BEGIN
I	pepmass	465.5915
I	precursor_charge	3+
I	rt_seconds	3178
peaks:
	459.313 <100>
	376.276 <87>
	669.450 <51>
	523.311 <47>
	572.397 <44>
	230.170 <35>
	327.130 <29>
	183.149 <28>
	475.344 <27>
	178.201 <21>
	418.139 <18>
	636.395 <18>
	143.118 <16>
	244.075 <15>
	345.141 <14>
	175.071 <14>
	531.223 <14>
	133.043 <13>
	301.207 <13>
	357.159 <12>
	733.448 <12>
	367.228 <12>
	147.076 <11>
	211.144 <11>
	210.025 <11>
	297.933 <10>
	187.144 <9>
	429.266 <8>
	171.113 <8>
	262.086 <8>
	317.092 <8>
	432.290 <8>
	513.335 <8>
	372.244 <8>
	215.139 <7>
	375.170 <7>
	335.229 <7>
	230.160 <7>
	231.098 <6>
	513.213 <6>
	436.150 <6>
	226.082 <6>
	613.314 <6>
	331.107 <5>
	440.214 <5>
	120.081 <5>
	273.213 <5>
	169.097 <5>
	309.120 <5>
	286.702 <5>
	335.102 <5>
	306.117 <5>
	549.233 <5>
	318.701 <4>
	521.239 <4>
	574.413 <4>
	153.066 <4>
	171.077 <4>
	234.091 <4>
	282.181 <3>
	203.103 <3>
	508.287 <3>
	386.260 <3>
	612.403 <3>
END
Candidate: SSC[Carbamidomethyl]TIIPLM[Oxidation]K[TMT6plex] (99%)
Mods: carbamidomethylation on C3, oxidation on M9 and a TMT 6/10/11-plex tag on K10 | Molecular formula: C57[13C]4H108N13[15N]O18S2 | Explained intensity: 60% | Cleavages seen: 8 of 9 | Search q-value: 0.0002 | Neutral mass: 1393.753 Da | Residues whose order the peaks leave open: none
Annotation: 376.276 -> y1, 523.311 -> y2, 636.395 -> y3, 318.701 -> y3^2+, 733.448 -> y4, 367.228 -> y4^2+, 175.071 -> b2, 335.102 -> b3, 436.150 -> b4, 549.233 -> b5, 459.313 -> y2-CH4SO, 572.397 -> y3-CH4SO, 286.702 -> y3-CH4SO^2+, 669.450 -> y4-CH4SO, 335.229 -> y4-CH4SO^2+, 317.092 -> b3-H2O, 418.139 -> b4-H2O, 531.223 -> b5-H2O, 147.076 -> a2, 521.239 -> a5, 357.159 -> int C[Carbamidomethyl]TI-H2O, 375.170 -> int C[Carbamidomethyl]TI, 133.043 -> imm C(cam), 230.170 -> tag ion

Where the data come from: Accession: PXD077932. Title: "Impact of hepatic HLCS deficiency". The sample comes from Mus musculus. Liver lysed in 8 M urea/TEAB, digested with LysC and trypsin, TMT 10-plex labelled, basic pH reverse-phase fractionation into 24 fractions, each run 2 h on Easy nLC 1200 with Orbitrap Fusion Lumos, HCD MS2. Conditions of this sample: run type: fraction series; material: liver; genotype: Hlcs floxed; time: 24 h fasted; tmt mix: eGFP-injected control and iCre-injected Hlcs liver knockout; fraction: 3. Digest: trypsin. Instrument and fragmentation method: Orbitrap Fusion Lumos, HCD.